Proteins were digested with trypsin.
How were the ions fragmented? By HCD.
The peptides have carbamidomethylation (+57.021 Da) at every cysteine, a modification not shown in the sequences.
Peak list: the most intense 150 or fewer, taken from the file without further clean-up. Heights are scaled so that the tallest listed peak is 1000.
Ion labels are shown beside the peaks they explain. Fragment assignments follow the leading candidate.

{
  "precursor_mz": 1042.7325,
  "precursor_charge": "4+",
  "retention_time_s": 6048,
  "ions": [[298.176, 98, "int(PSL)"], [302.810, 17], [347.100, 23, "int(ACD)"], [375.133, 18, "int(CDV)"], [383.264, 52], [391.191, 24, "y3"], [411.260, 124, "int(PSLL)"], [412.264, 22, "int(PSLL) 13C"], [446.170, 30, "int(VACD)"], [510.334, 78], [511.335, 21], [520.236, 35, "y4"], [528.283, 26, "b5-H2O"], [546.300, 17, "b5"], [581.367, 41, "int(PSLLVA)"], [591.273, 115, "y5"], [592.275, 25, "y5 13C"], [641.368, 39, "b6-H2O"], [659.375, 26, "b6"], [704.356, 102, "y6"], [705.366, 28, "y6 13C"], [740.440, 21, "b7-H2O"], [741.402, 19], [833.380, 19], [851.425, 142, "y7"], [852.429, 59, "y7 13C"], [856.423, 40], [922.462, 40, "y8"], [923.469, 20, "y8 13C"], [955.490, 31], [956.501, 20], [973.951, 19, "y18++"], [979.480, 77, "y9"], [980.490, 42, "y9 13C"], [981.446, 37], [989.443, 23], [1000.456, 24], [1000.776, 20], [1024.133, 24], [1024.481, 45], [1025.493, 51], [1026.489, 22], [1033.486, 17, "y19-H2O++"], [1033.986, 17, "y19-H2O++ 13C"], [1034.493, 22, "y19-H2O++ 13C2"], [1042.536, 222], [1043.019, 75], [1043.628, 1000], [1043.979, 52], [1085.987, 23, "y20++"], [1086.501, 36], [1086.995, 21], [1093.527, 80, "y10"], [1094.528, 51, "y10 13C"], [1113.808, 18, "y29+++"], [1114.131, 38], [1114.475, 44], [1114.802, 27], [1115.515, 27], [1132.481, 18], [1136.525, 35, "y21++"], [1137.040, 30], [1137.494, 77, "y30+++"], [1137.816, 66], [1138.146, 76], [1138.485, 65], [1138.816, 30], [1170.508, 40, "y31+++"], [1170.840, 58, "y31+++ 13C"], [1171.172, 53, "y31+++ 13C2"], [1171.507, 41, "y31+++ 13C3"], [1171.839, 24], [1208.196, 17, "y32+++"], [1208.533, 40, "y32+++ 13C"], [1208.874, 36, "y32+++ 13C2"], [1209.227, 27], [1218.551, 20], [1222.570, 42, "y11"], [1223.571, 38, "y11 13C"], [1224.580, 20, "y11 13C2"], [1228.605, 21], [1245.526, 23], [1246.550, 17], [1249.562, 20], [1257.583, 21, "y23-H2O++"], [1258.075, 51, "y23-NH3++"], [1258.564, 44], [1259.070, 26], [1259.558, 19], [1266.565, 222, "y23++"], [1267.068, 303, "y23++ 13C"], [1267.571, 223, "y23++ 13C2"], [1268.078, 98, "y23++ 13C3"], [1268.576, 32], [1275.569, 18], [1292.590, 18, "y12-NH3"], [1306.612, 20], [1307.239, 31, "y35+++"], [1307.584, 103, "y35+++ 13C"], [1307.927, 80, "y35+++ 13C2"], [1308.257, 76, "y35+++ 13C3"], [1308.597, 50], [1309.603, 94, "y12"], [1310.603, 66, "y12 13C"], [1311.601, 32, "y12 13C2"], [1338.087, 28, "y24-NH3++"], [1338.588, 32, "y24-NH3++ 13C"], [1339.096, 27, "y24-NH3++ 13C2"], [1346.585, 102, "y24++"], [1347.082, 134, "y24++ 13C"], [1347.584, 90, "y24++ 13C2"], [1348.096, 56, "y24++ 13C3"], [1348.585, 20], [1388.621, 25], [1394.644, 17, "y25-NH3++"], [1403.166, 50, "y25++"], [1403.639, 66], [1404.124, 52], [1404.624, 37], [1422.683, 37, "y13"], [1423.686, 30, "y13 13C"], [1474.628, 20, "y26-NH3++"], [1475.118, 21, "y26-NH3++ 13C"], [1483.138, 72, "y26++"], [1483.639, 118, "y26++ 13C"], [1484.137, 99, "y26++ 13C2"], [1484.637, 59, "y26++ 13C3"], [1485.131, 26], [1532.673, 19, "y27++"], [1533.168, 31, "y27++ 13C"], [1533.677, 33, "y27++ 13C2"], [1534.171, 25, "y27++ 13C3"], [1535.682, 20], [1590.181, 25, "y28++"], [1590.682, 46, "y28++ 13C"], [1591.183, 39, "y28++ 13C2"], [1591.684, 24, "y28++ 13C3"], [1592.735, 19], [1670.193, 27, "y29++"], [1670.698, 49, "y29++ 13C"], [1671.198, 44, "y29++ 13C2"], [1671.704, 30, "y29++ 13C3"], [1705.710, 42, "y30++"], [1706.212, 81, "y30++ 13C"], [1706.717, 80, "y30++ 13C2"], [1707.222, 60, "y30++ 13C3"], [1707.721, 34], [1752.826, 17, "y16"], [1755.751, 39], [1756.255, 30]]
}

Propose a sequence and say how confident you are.
TFPSLLVACDVCLCPYTSHGHCGLLSENGAFLAEESR 99%

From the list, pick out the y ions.
y3, y4, y5, y6, y7, y8, y9, y10, y11, y12, y13, y16, y18, y20, y21, y23, y24, y25, y26, y27, y28, y29, y30, y31, y32 and y35.